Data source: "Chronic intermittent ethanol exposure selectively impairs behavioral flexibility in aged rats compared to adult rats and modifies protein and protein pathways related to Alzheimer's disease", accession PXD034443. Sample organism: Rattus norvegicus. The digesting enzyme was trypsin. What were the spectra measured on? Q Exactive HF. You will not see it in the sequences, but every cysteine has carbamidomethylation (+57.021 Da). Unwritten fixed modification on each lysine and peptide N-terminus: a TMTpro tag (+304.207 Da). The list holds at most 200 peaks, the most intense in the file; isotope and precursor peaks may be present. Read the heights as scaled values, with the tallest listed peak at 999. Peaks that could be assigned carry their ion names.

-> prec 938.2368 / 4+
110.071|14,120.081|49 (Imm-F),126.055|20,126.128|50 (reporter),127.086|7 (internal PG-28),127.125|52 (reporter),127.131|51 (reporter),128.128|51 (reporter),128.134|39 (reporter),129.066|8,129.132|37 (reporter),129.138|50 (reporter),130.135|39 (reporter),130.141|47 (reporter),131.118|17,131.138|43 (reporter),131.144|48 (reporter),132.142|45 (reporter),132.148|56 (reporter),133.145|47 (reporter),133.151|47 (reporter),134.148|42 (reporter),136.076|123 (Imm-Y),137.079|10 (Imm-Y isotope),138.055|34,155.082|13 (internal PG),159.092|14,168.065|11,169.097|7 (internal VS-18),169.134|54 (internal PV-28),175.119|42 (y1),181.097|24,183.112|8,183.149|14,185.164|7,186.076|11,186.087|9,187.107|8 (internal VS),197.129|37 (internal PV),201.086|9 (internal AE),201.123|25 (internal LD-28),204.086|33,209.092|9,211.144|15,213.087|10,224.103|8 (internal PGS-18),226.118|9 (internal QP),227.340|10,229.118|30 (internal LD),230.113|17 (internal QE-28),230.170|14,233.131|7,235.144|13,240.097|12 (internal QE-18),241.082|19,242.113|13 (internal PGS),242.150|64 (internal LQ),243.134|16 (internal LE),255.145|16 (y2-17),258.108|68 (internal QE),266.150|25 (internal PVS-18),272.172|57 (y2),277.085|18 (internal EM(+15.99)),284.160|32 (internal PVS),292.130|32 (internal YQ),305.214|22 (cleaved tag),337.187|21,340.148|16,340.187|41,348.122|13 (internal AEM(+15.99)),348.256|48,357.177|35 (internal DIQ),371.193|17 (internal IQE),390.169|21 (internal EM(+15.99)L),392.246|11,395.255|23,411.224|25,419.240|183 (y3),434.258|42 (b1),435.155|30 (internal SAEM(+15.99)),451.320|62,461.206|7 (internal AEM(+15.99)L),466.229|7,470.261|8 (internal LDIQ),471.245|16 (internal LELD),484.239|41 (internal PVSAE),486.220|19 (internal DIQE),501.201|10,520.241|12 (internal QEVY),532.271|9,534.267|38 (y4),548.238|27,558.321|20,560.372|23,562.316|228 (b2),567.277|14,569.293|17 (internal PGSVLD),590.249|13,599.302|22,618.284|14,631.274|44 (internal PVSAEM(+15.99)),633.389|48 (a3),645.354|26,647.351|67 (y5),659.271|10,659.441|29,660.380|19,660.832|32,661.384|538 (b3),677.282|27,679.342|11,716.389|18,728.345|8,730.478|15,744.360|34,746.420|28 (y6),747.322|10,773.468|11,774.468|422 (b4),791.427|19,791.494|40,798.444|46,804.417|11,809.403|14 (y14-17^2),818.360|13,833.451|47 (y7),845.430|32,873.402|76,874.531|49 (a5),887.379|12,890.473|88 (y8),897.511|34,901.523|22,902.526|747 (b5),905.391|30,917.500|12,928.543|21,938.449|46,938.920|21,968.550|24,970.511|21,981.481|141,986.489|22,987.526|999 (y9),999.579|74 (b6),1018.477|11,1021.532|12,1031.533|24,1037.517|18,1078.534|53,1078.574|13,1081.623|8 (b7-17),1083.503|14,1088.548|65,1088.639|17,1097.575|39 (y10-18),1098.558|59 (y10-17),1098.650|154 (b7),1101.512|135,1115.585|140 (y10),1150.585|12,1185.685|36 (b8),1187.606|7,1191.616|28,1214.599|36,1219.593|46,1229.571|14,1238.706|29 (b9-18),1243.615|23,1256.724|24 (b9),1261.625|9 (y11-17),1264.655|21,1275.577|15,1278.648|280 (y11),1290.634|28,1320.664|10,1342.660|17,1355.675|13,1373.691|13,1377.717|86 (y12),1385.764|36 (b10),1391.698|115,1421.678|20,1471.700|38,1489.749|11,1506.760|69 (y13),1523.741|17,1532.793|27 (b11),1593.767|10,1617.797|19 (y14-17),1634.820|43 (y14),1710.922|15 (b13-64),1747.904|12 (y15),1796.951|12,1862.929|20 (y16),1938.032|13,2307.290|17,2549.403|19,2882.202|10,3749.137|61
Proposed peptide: EQVLQPVSAEM(+15.99)LELDIQEVYQPGSVLDFPR
Reliability: 99%
Other contenders: -
Modifications: oxidation on M11; Formula: C161[13C]7H266N38[15N]2O54S; Theoretical neutral mass: 3748.9194 Da; Organism: Rattus norvegicus; Measured neutral mass: 3748.918 Da; Order taken from the database: L12-L14